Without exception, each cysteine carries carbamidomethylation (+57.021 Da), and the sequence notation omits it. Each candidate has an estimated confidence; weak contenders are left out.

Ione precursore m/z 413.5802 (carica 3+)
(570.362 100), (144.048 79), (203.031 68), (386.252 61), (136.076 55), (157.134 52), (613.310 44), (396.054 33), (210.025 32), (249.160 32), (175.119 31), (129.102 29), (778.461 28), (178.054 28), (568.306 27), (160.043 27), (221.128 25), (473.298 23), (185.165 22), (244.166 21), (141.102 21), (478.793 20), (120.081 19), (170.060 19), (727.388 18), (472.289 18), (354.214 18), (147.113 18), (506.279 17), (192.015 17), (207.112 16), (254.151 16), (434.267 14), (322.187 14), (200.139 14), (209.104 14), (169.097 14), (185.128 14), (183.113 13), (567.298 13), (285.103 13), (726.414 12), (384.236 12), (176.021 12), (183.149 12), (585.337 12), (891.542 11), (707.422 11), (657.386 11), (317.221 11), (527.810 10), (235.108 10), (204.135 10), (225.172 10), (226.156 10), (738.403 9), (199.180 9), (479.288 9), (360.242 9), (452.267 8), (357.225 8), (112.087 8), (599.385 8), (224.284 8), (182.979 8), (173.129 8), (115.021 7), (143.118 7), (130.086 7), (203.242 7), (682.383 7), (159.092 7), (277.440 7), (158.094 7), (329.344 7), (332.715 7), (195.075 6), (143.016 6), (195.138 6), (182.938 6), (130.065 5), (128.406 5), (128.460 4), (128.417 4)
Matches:
* LAYIAHPK[+27.9949]LGK: 90%
Elemental formula: C59H95N15O14
Theoretical neutral mass: 1237.7183 Da
Precursor error: +0.4 ppm
Bond coverage: 8 of 10
From protein: Large ribosomal subunit protein eL29 (RPL29, P47914)
Observed mass: 1237.719 Da
Peak labels: 129.102 = y1-H2O, 130.086 = y1-NH3, 136.076 = Y immonium, 147.113 = y1, 157.134 = a2, 185.128 = b2, 204.135 = y2, 317.221 = y3, 322.187 = int(IAH), 354.214 = y6^2, 527.810 = y9^2, 570.362 = y5, 707.422 = y6, 778.461 = y7, 891.542 = y8

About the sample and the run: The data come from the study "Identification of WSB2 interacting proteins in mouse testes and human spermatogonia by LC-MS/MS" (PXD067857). The study's record names Homo sapiens and Mus musculus. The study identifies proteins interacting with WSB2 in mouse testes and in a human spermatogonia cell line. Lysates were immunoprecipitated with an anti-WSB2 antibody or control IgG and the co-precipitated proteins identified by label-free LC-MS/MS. Experimental condition: material: spermatogonia cell line lysate; treatment: anti-WSB2 pull-down. The protease here was trypsin. Measurements were performed with Orbitrap Fusion Lumos as the instrument. These are deconvoluted peaks, so an ion of higher charge, the precursor included, can appear at its 1+ m/z.